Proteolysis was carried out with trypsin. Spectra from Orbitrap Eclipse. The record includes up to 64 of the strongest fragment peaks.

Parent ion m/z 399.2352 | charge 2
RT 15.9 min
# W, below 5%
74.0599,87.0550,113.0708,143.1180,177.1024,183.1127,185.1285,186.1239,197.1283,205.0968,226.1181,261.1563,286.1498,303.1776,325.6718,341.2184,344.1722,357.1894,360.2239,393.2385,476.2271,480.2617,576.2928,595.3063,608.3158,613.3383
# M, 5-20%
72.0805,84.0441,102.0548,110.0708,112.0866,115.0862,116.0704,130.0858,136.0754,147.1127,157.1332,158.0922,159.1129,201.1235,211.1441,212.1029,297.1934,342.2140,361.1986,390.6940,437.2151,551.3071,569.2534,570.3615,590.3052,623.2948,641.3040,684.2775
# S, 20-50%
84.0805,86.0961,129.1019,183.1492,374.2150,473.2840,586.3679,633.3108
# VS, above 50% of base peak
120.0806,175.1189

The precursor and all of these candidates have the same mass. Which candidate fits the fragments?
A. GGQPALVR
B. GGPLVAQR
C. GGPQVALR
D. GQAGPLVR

B, sequence GGPLVAQR. Matched b and y ion counts: 2 for A, 7 for B, 4 for C and 1 for D.

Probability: 99%
Labelled peaks:
72.0805 → immonium V
84.0441 → immonium Q-NH3
86.0961 → immonium L/I
87.0550 → a2
112.0866 → immonium R-NH3
158.0922 → y1-NH3
175.1189 → y1
212.1029 → b3
286.1498 → y2-NH3
303.1776 → y2
342.2140 → y6²⁺
357.1894 → y3-NH3
374.2150 → y3
473.2840 → y4
586.3679 → y5